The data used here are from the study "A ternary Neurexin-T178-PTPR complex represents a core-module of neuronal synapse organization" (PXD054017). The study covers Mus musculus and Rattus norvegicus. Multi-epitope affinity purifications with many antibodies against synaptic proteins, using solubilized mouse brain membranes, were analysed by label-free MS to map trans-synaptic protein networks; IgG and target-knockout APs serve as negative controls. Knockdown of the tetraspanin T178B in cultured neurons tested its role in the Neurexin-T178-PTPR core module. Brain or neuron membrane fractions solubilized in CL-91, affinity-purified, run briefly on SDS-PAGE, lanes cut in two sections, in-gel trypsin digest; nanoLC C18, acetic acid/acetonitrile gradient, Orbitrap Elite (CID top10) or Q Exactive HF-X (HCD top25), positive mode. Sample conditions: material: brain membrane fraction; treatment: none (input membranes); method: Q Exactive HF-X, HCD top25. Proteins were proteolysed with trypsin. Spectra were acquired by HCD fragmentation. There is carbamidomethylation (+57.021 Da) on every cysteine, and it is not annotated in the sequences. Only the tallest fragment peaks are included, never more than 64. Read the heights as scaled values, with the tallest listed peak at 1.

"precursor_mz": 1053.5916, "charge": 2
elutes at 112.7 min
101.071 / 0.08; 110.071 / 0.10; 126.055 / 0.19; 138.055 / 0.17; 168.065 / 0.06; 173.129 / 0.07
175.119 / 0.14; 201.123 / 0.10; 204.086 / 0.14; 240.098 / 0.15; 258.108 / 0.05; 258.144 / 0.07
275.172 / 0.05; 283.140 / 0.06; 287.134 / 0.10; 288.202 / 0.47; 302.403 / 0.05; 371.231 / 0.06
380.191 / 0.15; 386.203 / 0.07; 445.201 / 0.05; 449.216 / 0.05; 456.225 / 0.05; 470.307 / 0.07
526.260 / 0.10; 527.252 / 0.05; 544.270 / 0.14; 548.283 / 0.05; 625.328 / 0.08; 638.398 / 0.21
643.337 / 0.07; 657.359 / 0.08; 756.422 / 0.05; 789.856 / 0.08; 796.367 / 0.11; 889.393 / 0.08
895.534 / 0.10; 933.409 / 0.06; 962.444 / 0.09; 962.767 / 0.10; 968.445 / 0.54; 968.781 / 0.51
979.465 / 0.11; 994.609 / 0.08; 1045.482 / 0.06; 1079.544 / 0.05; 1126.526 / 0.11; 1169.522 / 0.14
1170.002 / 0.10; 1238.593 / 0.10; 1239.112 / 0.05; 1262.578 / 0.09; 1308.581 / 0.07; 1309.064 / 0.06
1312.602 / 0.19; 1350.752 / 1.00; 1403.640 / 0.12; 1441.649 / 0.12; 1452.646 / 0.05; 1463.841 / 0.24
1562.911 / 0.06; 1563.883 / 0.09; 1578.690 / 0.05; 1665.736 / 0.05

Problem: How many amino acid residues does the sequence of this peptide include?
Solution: It has 21 residues.

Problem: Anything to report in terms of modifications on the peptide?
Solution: No.

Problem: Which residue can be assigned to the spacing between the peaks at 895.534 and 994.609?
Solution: Between the peaks lies a gap of 99.075, matching valine (V), for which the residue mass is 99.068.

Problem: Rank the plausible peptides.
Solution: VTGQSAVLPCVVSGLPAPVVR
Estimated probability: 99%

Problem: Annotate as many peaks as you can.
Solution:
175.119  y1 +R
470.307  y4 +PVV
638.398  y6 +PA
895.534  y9 +SGL
994.609  y10 +V
1350.752  y13 +PCV
1463.841  y14 +L
1562.911  y15 +V
201.123  b2 +VT
258.144  b3 +G
386.203  b4 +Q
544.270  b6 +SA
643.337  b7 +V
756.422  b8 +L
526.260  b6-H2O
625.328  b7-H2O
173.129  a2
287.134  internal TGQ
371.231  internal SAVL
456.225  internal PCVV
101.071  imm(Q)